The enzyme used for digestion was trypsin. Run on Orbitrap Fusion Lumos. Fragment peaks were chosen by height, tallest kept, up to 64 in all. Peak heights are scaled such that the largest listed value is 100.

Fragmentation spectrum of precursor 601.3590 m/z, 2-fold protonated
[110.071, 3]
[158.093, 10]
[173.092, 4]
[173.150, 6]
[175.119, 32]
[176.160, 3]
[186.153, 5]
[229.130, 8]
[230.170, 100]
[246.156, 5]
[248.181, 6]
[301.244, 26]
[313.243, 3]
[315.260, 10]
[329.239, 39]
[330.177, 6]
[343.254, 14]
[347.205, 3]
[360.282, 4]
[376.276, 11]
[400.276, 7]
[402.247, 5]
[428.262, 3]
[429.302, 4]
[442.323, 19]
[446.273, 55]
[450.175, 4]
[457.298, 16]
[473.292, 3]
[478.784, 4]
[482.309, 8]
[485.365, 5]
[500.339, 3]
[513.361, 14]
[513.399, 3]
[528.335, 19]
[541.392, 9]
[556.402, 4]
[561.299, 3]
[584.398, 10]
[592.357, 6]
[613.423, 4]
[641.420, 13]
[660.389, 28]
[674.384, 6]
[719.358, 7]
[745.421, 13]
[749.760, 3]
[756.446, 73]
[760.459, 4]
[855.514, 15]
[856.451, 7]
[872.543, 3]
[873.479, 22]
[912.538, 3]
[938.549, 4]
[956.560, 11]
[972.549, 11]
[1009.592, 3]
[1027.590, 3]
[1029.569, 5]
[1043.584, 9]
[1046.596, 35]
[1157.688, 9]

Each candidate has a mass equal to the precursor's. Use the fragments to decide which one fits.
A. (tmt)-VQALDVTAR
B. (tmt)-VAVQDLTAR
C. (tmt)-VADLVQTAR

Answer A: (tmt)-VQALDVTAR. For the b and y ions, the match counts are 16 for A, 9 for B and 9 for C.

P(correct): 99%
Labelled peaks:
tag ion 230.170
b5 756.446
y4 446.273
b1 329.239
y1 175.119
a1 301.244
y8 873.479
b3 528.335
b2 457.298
b6 855.514
y7 745.421
b4 641.420
b7 956.560
y1-NH3 158.093
y2-NH3 229.130
y8-NH3 856.451
parent-H2O++ 592.357
y3-NH3 330.177
y6 674.384
y2 246.156
internal TA 173.092
b7-H2O 938.549
a2 429.302
a4 613.423
b8 1027.590
a3 500.339
y5 561.299
y3 347.205
y4-H2O 428.262
b8-H2O 1009.592